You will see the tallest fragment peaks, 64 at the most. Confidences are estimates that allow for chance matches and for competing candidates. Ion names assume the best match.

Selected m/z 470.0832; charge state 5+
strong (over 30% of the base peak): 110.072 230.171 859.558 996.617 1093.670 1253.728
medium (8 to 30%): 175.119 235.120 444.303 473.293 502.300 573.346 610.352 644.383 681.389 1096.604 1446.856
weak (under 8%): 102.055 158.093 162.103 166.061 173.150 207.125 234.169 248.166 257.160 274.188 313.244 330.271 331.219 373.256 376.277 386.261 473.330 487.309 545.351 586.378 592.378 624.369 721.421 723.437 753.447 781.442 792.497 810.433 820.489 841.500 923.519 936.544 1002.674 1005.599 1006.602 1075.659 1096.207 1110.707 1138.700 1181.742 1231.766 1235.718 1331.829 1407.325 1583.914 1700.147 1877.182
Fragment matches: y1 +R 175.119, y2 +V 274.188, y3 +V 373.256, y4 +E 502.300, y5 +K[TMT6plex] 859.558, y6 +H 996.617, y7 +P 1093.670, b1 +[TMT6plex]-T 331.219, b2 +L 444.303, b3 +E 573.346, b4 +A 644.383, b5 +H 781.442, b6 +K[TMT6plex] 1138.700, b7 +D 1253.728, y1-NH3 158.093, y2-NH3 257.160, y7-H2O 1075.659, b7-H2O 1235.718, a3 545.351, a5 753.447, a6 1110.707, int PH-CO 207.125, int PH 235.120, int K[TMT6plex]D 473.293, int K[TMT6plex]E 487.309, int K[TMT6plex]EV 586.378, int PHK[TMT6plex] 592.378, int HK[TMT6plex]D 610.352, int HK[TMT6plex]E 624.369, int AHK[TMT6plex]D 681.389, int PHK[TMT6plex]E 721.421, int HK[TMT6plex]EV 723.437, int PHK[TMT6plex]EV 820.489, E immonium 102.055, H immonium 110.072, cleaved tag 230.171
Assignment: [TMT6plex]-TLEAHK[TMT6plex]DPHK[TMT6plex]EVVR
Reliability: 0.99
Other candidates: n/a
Formula: C96[13C]12H179N26[15N]3O28
Precursor mass error: +0.3 ppm
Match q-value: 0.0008

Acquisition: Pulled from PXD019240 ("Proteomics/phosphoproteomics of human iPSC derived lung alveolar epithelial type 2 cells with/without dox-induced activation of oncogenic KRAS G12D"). The origin of the sample is Homo sapiens. Sample conditions: strain: iPSC line with NKX2-1 GFP and SFTPC tdTomato reporters; material: iPSC-derived alveolar epithelial type 2 cells; genotype: doxycycline-inducible KRAS G12D in AAVS1; extract: whole proteome; tmt mix: doxycycline vs vehicle. Protein digestion was performed with trypsin. Acquisition was done on Q Exactive HF-X. Note that fragments of known charge are reported as if singly charged.